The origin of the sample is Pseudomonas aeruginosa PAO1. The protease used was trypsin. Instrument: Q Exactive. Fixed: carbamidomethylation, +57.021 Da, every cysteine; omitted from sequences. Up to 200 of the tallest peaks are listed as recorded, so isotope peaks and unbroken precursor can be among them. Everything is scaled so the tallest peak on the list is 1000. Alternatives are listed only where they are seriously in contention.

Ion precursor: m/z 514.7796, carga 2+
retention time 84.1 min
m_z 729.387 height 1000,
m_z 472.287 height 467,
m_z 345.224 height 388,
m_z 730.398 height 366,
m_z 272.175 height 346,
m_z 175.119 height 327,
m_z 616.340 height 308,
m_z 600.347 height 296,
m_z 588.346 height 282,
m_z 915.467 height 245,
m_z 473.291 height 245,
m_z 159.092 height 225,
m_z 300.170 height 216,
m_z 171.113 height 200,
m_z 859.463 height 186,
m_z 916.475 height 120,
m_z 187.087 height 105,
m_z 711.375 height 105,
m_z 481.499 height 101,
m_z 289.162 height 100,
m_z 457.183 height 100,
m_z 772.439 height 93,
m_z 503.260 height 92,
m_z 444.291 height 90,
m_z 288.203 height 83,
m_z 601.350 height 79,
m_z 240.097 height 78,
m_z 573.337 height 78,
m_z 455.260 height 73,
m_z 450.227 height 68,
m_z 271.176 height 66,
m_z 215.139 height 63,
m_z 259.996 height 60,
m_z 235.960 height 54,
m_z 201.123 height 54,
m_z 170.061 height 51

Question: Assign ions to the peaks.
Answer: 175.119 = y1 +R, 472.287 = y4 +PLS, 600.347 = y5 +Q, 729.387 = y6 +E, 915.467 = y7 +W, 300.170 = b2 +IW, 455.260 = y4-NH3, 711.375 = y6-H2O, 272.175 = a2, 201.123 = LS internal, 159.092 = imm(W), 473.291 = y4 isotope, 601.350 = y5 isotope, 916.475 = y7 isotope

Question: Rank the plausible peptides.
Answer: IWEQPLSR
Estimated probability: 98%